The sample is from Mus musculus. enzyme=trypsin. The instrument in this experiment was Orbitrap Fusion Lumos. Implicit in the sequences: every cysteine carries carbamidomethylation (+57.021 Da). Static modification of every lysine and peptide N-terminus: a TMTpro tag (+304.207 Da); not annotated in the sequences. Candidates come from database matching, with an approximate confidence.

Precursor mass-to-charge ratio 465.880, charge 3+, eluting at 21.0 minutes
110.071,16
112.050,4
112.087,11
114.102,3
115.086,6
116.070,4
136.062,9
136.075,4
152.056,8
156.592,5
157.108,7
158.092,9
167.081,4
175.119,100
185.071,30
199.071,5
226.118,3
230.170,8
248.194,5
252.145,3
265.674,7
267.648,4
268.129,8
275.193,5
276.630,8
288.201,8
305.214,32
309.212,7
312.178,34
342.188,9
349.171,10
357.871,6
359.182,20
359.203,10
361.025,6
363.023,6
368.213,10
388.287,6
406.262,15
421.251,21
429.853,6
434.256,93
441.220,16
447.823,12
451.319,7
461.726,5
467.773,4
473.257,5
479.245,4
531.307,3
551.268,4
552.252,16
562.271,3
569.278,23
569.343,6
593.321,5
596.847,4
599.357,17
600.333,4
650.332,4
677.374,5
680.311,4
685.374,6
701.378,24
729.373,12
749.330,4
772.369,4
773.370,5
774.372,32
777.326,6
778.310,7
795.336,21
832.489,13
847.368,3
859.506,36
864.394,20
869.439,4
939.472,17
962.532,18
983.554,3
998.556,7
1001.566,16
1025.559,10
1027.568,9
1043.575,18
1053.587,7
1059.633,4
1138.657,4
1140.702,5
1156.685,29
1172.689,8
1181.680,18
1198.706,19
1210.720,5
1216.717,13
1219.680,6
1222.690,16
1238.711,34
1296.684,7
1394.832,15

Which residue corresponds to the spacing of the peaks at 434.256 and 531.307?
The two peaks differ by 97.051; this matches proline (P), residue mass 97.053.

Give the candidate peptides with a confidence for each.
  EPS(ph)EQEHR | 99%

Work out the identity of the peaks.
110.071 (imm. H) | 112.087 (imm. R-NH3) | 156.592 (y2^2) | 157.108 (y1-H2O) | 158.092 (y1-NH3) | 175.119 (y1) | 276.630 (y4-NH3^2) | 305.214 (whole tag) | 312.178 (y2) | 406.262 (a1) | 434.256 (b1) | 441.220 (y3) | 531.307 (b2) | 551.268 (y4-H2O) | 552.252 (y4-NH3) | 562.271 (b7-H3PO4^2) | 569.278 (y4) | 600.333 (b3-H3PO4) | 729.373 (b4-H3PO4) | 864.394 (y7-H3PO4)